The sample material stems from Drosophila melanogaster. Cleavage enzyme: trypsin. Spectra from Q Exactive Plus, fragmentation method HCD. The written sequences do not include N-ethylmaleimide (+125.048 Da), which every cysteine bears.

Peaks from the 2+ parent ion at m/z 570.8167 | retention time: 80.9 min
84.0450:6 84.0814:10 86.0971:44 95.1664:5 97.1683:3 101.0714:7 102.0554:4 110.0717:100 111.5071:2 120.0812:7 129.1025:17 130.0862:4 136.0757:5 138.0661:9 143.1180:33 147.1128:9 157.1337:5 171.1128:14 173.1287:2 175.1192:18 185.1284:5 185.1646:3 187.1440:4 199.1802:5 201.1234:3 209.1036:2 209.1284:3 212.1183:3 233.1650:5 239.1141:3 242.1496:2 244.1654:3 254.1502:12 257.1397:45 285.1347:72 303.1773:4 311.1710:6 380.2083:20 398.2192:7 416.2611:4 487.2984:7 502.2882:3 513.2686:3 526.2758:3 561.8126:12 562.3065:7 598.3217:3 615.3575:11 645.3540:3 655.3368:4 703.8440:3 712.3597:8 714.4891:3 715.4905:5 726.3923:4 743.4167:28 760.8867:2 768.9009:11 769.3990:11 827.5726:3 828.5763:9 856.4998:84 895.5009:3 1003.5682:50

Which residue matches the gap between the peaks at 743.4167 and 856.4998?
The gap amounts to 113.0831; the matching residue is leucine or isoleucine (L/I) at residue mass 113.0841.

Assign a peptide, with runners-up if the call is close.
HFLQQALQR
Conf.: very high

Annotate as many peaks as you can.
| m/z | ion |
|---|---|
| 110.07 | immonium H |
| 856.50 | y7 |
| 285.13 | b2 |
| 1003.57 | y8 |
| 257.14 | a2 |
| 86.10 | immonium L/I |
| 743.42 | y6 |
| 380.21 | b3-H2O |
| 175.12 | y1 |
| 561.81 | prec-H2O++ |
| 615.36 | y5 |
| 487.30 | y4 |
| 101.07 | immonium Q |
| 398.22 | b3 |
| 562.31 | prec-NH3++ |
| 120.08 | immonium F |
| 84.05 | immonium Q-NH3 |
| 157.13 | internal AL-CO |
| 185.13 | internal AL |
| 726.39 | y6-NH3 |
| 416.26 | y3 |
| 303.18 | y2 |
| 526.28 | b4 |
| 502.29 | y8++ |
| 242.15 | internal LQ |

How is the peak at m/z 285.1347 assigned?
Peak m/z 285.1347 -> b2: the first 2 residues (HF), charge 1+.

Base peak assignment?
m/z 110.0717 is assigned as immonium H, that is, the immonium ion of histidine.